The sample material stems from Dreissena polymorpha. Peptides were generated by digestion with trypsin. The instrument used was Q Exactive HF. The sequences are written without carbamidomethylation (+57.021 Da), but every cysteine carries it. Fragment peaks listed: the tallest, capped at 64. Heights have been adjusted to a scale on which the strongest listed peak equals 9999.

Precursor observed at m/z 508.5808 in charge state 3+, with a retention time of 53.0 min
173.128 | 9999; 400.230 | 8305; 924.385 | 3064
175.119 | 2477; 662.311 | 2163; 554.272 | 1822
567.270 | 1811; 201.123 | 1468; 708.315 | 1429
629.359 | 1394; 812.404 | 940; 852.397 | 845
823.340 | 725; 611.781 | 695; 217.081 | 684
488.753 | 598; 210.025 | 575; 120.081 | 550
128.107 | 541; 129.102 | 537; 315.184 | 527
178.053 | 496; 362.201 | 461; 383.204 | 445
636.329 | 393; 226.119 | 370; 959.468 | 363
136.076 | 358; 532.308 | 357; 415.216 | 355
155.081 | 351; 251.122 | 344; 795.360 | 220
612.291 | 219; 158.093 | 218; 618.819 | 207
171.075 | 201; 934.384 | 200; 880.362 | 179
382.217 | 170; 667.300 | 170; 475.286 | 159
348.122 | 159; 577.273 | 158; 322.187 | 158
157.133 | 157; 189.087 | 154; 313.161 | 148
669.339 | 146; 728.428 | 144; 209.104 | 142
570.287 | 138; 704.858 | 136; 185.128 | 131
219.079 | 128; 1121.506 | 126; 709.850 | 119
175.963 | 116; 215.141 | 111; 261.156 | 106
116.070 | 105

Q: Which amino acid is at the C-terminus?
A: That is arginine (R).

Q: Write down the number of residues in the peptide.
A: Residue count: 13.

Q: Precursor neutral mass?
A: It comes to 1522.721 Da, via (m/z − 1.00728) × 3.

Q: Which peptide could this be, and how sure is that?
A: SLTDMFSARDPQR (very high)

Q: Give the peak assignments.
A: 120.081: imm F; 158.093: y1-17; 173.128: a2; 175.119: y1; 189.087: internal TD-28; 201.123: b2; 215.141: internal LT; 217.081: internal TD; 226.119: internal PQ; 348.122: internal TDM; 382.217: y3-18; 383.204: y3-17; 400.230: y3; 415.216: y7^2+; 488.753: y8^2+; 554.272: y9^2+; 611.781: y10^2+; 662.311: y11^2+; 709.850: y12-18^2+; 812.404: y7-17; 959.468: y8-17

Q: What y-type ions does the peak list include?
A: y1, y3, y7, y8, y9, y10 and y11.

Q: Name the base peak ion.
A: The peak at m/z 173.128 is a2: the first 2 residues (SL), charge 1+, minus CO.

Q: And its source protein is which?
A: EF-hand domain-containing protein (DPMN_069916, A0A9D4BVA5), residues 192 to 204.

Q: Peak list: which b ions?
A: b2.